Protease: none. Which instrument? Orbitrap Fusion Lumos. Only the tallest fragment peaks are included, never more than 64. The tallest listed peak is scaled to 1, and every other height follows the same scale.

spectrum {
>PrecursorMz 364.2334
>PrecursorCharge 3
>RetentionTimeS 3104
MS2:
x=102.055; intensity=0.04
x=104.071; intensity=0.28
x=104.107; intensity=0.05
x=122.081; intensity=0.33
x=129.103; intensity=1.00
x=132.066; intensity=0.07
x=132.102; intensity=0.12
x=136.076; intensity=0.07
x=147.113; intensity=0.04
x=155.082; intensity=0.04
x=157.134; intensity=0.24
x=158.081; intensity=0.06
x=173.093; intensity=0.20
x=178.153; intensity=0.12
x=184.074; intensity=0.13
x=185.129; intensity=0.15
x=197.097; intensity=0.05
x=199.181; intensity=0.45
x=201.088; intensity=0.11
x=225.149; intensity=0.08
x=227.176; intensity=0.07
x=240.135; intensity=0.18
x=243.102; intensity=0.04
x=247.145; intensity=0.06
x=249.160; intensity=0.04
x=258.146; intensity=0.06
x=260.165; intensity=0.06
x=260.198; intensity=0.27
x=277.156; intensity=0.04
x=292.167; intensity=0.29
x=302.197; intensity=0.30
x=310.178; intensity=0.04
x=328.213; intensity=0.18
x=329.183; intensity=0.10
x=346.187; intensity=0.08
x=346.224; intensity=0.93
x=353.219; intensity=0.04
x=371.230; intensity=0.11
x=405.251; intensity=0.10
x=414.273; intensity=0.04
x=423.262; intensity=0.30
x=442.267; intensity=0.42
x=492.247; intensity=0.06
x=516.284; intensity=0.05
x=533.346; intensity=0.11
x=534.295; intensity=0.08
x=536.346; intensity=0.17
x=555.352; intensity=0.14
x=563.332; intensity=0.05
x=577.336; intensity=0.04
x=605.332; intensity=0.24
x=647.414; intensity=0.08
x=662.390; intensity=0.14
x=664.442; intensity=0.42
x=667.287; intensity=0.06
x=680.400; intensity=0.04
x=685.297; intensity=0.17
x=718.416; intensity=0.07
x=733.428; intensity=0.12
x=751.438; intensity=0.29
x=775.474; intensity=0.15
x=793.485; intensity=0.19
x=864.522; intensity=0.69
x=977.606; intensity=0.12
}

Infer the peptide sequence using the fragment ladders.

The 3+ precursor at m/z 364.2334 corresponds to a neutral mass of 1089.678 Da.

Stepping through the y ions from the C-terminus, beginning from water plus a proton (19.018):
y1 132.102: +113.084 = L/I
y2 260.198: +128.096 = K
y3 423.262: +163.064 = Y
y4 536.346: +113.084 = L/I
y5 664.442: +128.096 = K
y6 793.485: +129.043 = E
y7 864.522: +71.037 = A
y8 977.606: +113.084 = L/I
What is left from the last y ion to MH+: 113.08 = L/I

b ions, from the N-terminus, starting at a proton (1.007):
b2 227.176: +226.169 = perhaps L/I + L/I
b ion 555.352: +328.176 = a gap (residues unknown)

The matched peptide reads LLAEKIYKI and has a calculated mass of 1089.680 Da. Caveat: nothing in these steps tells L from I.

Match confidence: 99%
Assignments: y7 = 864.52; a2 = 199.18; int. LAEK = 442.27; y5 = 664.44; y3 = 423.26; y2 = 260.20; y6 = 793.49; y4 = 536.35; y6-H2O = 775.47; b5 = 555.35; y1 = 132.10; y8 = 977.61; int. EKI = 371.23; int. KIYK = 533.35; int. AEK = 329.18; y3-H2O = 405.25; int. EKIY = 534.30; y5-NH3 = 647.41; imm Y = 136.08; b2 = 227.18; y4-NH3 2+ = 260.17; imm E = 102.06; int. EKI-H2O = 353.22